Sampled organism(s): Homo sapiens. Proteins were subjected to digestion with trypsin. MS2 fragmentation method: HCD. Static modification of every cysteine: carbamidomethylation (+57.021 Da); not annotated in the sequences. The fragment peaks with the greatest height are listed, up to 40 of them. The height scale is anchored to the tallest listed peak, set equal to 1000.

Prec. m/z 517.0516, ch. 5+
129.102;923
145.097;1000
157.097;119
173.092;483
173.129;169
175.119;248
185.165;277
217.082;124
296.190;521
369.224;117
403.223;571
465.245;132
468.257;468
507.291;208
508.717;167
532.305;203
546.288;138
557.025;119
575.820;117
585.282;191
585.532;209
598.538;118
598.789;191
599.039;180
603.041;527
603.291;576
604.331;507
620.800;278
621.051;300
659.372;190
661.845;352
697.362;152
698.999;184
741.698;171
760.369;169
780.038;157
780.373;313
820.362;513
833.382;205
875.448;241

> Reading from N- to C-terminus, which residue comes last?
Arginine, written R.

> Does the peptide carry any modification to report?
Nope.

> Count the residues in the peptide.
Residues: 23.

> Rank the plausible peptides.
TAADKDRGEEDADGSKTQDLFRR
Posterior probability: 0.99

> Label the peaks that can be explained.
145.097 is a(2), 173.092 is b(2), 175.119 is y(1), 296.190 is y(4)^2, 403.223 is y(10)^3, 465.245 is y(12)^3, 468.257 is y(7)^2, 532.305 is y(8)^2, 575.820 is y(9)^2, 604.331 is y(10)^2, 661.845 is y(11)^2, 697.362 is y(12)^2, 698.999 is y(18)^3, 741.698 is y(19)^3, 780.038 is y(20)^3, 780.373 is y(20)^3 M+1